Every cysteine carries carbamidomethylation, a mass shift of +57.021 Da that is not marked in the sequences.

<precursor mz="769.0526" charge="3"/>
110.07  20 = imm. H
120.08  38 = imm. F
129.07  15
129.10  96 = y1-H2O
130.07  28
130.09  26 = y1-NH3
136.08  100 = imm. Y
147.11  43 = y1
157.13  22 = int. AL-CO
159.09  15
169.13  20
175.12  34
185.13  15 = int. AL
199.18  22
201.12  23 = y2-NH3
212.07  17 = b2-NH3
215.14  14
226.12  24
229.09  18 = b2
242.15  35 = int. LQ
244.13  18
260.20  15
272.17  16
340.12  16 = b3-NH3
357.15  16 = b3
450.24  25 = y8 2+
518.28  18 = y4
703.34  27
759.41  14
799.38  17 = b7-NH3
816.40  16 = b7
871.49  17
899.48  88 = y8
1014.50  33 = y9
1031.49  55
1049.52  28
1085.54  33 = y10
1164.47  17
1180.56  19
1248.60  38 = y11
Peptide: NNQFQALLQYADPVNAHYAK - very strong, 99%
Calculated monoisotopic mass: 2304.1287 Da
Error: +3.1 ppm
Share of listed intensity explained: 65%
Backbone bonds with an ion: 9 of 19
From protein: Polypyrimidine tract-binding protein 3 (PTBP3, O95758)
Residues: 217-236
Neutral mass: 2304.136 Da

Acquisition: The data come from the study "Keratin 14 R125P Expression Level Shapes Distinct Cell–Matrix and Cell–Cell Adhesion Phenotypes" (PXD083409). Sample organism: Homo sapiens. The sample: material: integrin adhesion complexes from keratinocytes; time: 72 h culture; extract: DTBP-crosslinked integrin adhesion complex isolation, in-gel trypsin digestion. Enzyme: trypsin. MS instrument: Q Exactive HF.